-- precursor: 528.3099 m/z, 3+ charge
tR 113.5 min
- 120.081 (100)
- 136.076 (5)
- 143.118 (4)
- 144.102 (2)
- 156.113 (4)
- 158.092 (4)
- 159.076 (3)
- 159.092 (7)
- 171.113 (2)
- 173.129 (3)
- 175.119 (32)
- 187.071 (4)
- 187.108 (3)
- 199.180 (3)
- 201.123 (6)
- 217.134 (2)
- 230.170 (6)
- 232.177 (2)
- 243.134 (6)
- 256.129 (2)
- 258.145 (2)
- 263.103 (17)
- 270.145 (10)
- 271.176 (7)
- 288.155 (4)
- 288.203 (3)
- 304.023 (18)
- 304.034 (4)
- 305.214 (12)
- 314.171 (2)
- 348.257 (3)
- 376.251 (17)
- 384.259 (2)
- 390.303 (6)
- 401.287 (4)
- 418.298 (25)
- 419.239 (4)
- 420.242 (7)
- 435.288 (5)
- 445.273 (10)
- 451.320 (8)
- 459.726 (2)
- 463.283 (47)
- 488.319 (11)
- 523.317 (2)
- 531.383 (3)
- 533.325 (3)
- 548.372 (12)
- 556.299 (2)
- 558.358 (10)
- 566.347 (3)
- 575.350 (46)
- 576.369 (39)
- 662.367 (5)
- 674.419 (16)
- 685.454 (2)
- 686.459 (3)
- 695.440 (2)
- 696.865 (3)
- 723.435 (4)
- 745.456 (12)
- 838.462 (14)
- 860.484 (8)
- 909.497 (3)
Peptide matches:
  (tmtpro)-ASLFDAVSSLIR (confidence 99%)
Mods: a TMTpro tag on the N-terminus | Monoisotopic mass: 1581.9051 Da | Share of listed intensity explained: 77% | Bond coverage: 11 of 11 | Protein: 5'-AMP-activated protein kinase subunit gamma-1 (Prkag1, P80385) | Protein positions: 135-146 | Cleavage: one end was not made by the enzyme
Fragment ions:
ion	m/z
Imm-F	120.081
internal AV-CO	143.118
y_1-NH3	158.092
internal DA-CO	159.076
internal AV	171.113
internal SL-CO	173.129
y_1	175.119
internal DA	187.071
internal VS	187.108
internal SL	201.123
internal AVS	258.145
internal FD	263.103
internal SSL-H2O	270.145
y_2-NH3	271.176
internal SSL	288.155
y_2	288.203
cleaved tag	305.214
a_1	348.257
b_1	376.251
y_3-NH3	384.259
y_3	401.287
a_2	435.288
b_2-H2O	445.273
b_2	463.283
y_4	488.319
a_3	548.372
b_3-H2O	558.358
y_5	575.350
b_3	576.369
y_6	674.419
a_4	695.440
b_4	723.435
y_7	745.456
b_5	838.462
y_8	860.484
b_6	909.497

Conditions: Source organism: Rattus norvegicus. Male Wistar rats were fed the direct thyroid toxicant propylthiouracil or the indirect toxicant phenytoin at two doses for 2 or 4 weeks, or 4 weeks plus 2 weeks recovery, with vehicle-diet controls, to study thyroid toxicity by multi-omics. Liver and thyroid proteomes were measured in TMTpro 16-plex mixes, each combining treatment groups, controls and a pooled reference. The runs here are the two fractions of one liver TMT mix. Experimental condition: strain: Wistar (RjHan:WI), male; material: liver; fraction: 1. Cleavage enzyme: trypsin. Fragmentation was carried out by HCD, with Q Exactive HF as the instrument.